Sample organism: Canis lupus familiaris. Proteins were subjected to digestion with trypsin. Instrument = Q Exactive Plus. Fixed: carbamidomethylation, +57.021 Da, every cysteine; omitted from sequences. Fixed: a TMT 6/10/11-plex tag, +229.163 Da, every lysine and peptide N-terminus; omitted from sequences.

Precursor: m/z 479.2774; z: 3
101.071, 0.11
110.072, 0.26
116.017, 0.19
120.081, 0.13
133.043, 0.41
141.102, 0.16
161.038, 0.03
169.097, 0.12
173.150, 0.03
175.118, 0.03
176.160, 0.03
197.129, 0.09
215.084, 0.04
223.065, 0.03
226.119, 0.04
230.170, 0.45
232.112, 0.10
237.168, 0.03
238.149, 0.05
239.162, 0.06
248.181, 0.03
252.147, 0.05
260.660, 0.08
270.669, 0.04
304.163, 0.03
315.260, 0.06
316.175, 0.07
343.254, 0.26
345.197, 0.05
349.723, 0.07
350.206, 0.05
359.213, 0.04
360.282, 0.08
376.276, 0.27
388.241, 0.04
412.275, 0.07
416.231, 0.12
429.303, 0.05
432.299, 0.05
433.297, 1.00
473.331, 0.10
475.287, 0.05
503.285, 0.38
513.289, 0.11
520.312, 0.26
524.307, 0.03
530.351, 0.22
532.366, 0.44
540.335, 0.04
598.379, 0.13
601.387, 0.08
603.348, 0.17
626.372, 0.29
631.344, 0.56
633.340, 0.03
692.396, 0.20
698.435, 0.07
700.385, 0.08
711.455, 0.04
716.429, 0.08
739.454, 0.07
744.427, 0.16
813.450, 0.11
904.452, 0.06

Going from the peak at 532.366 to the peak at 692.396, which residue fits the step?
Observed difference: 160.030. Matching residue: cysteine (C) with carbamidomethylation. Residue mass: 160.031.

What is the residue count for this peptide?
8 residues in total.

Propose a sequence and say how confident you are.
LCQLCVGK [99%]

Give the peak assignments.
376.276 y1, 433.297 y2, 532.366 y3, 692.396 y4, 343.254 b1, 503.285 b2, 631.344 b3, 744.427 b4, 904.452 b5, 315.260 a1, 475.287 a2, 603.348 a3, 716.429 a4, 101.071 Q immonium, 133.043 C(cam) immonium, 230.170 whole tag

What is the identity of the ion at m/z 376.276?
m/z: 376.276 | Ion: y1 | Description: the last residue (K), charge 1+

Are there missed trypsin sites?
It has none.

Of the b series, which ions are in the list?
b1, b2, b3, b4 and b5.

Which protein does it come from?
Serotransferrin (INHCA, A0A8C0TKF4), residues 238 to 245 (shared; other genes: 1).